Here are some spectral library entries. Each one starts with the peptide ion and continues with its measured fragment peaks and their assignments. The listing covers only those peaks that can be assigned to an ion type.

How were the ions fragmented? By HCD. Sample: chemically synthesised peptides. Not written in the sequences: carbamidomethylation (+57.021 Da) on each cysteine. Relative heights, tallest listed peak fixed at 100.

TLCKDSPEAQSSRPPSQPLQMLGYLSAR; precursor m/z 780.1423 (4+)
136.076 / 7 <immonium Y>
175.119 / 4 <y1>
183.150 / 11 <internal PL-CO>
187.144 / 16 <a2>
211.144 / 8 <internal PL>
215.139 / 11 <b2>
333.187 / 10 <y3>
339.203 / 23 <internal QPL>
446.271 / 12 <y4>
501.731 / 7 <b9^2>
510.767 / 6 <y9-H2O^2>
565.759 / 7 <b10^2>
609.345 / 13 <y5>
623.962 / 8 <b17^3>
624.845 / 12 <y11^2>
656.320 / 5 <b18^3>
656.649 / 8 <b18^3 iso1>
666.358 / 87 <y6>
705.323 / 5 <b6>
730.843 / 20 <b13^2>
871.415 / 6 <b16^2>
910.484 / 38 <y8>
926.438 / 13 <b17-H2O^2>
926.938 / 17 <b17-NH3^2>
931.425 / 6 <b8>
935.444 / 100 <b17^2>
968.479 / 4 <y26^3>
968.814 / 9 <y26^3 iso1>
994.530 / 9 <y18^2>
1002.452 / 6 <b9>
1021.510 / 5 <y9-NH3>
1038.541 / 34 <y9>
1040.523 / 29 <b19^2>
1058.549 / 4 <y19^2>
1059.052 / 7 <y19^2 iso1>
1104.544 / 17 <b20^2>
1170.063 / 14 <b21^2>
1248.682 / 6 <y11>
Posterior probability: 0.99

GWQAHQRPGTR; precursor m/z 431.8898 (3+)
110.071 / 45 <immonium H>
112.087 / 15 <immonium R-NH3>
155.081 / 8 <internal PG>
159.092 / 24 <immonium W>
175.119 / 53 <y1>
209.104 / 21 <internal AH>
216.113 / 99 <a2>
244.108 / 35 <b2>
266.125 / 9 <internal HQ>
337.162 / 16 <internal QAH>
357.704 / 21 <y6^2>
413.213 / 16 <y4-NH3>
417.719 / 34 <y7-NH3^2>
422.225 / 10 <internal HQR>
426.237 / 43 <y7^2>
453.240 / 16 <y8-NH3^2>
461.751 / 93 <y8^2>
516.775 / 21 <y9-H2O^2>
517.269 / 68 <y9-NH3^2>
525.781 / 100 <y9^2>
551.764 / 14 <b10-NH3^2>
569.318 / 16 <y5-NH3>
697.376 / 39 <y6-NH3>
834.432 / 11 <y7-NH3>
Posterior probability: 0.99

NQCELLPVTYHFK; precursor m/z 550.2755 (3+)
110.071 / 29 <immonium H>
120.080 / 20 <immonium F>
129.102 / 14 <y1-H2O>
130.086 / 5 <y1-NH3>
133.043 / 9 <immonium C(cam)>
136.075 / 9 <immonium Y>
147.113 / 24 <y1>
169.133 / 34 <internal PV-CO>
197.128 / 16 <internal PV>
201.122 / 10 <internal VT>
211.143 / 12 <internal LP>
226.081 / 13 <b2-NH3>
243.108 / 14 <b2>
290.078 / 17 <internal CE>
301.126 / 14 <internal YH>
403.164 / 28 <internal CEL>
431.237 / 20 <y3>
446.237 / 73 <y7^2>
532.183 / 41 <b4>
594.304 / 10 <y4>
598.300 / 16 <internal PVTYH>
628.241 / 12 <b5-NH3>
645.265 / 34 <b5>
695.347 / 72 <y5>
758.341 / 13 <b6>
794.417 / 27 <y6>
873.470 / 9 <y7-H2O>
891.466 / 100 <y7>
1200.565 / 10 <b10-H2O>
Posterior probability: 0.99

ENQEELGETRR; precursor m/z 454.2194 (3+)
175.119 / 3 <y1>
216.638 / 9 <y3^2>
226.082 / 27 <b2-H2O>
227.066 / 5 <b2-NH3>
243.109 / 7 <internal NQ>
244.091 / 5 <b2>
300.664 / 3 <y5-H2O^2>
309.669 / 57 <y5^2>
354.141 / 14 <b3-H2O>
366.212 / 62 <y6^2>
373.192 / 5 <y9^3>
411.205 / 3 <y10^3>
421.728 / 28 <y7-H2O^2>
430.733 / 86 <y7^2>
448.219 / 3 <p-H2O^3>
448.546 / 6 <p-NH3^3>
483.183 / 4 <b4-H2O>
486.249 / 22 <y8-H2O^2>
495.254 / 100 <y8^2>
550.278 / 13 <y9-H2O^2>
550.771 / 62 <y9-NH3^2>
559.284 / 73 <y9^2>
601.306 / 3 <y5-NH3>
607.792 / 5 <y10-NH3^2>
616.305 / 20 <y10^2>
Posterior probability: 0.99

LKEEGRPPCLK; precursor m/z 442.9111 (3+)
129.102 / 100 <y1-H2O>
130.087 / 9 <y1-NH3>
147.113 / 13 <y1>
225.159 / 3 <b2-NH3>
240.133 / 4 <internal KE-H2O>
242.186 / 5 <b2>
258.145 / 2 <internal KE>
260.196 / 6 <y2>
371.227 / 2 <b3>
405.217 / 10 <y10^3>
414.232 / 13 <y7^2>
420.227 / 3 <y3>
469.746 / 3 <y8-H2O^2>
470.238 / 3 <y8-NH3^2>
472.213 / 7 <internal EEGR>
478.752 / 14 <y8^2>
517.276 / 2 <y4>
525.264 / 2 <b9-H2O^2>
525.757 / 3 <b9-NH3^2>
534.269 / 33 <b9^2>
543.274 / 71 <y9^2>
598.316 / 2 <y10-H2O^2>
598.810 / 8 <y10-NH3^2>
607.321 / 41 <y10^2>
614.332 / 18 <y5>
956.500 / 9 <y8>
1067.533 / 3 <b9>
1068.513 / 2 <y9-NH3>
1085.536 / 9 <y9>
Posterior probability: 0.99

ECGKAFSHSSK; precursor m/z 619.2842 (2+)
110.071 / 6 <immonium H>
129.102 / 66 <y1-H2O>
130.086 / 9 <y1-NH3>
147.112 / 22 <y1>
186.123 / 19 <internal GK>
216.133 / 8 <y2-H2O>
234.145 / 36 <y2>
290.081 / 10 <b2>
321.177 / 23 <y3>
458.232 / 7 <y4>
474.751 / 9 <y9^2>
493.712 / 6 <b9-H2O^2>
528.221 / 15 <b5-H2O>
545.267 / 16 <y5>
545.759 / 8 <y10-H2O^2>
546.232 / 10 <b5>
554.768 / 18 <y10^2>
610.273 / 100 <p-H2O^2>
692.336 / 24 <y6>
745.374 / 7 <y7-H2O>
763.375 / 32 <y7>
917.406 / 6 <b8>
948.489 / 24 <y9>
Posterior probability: 0.99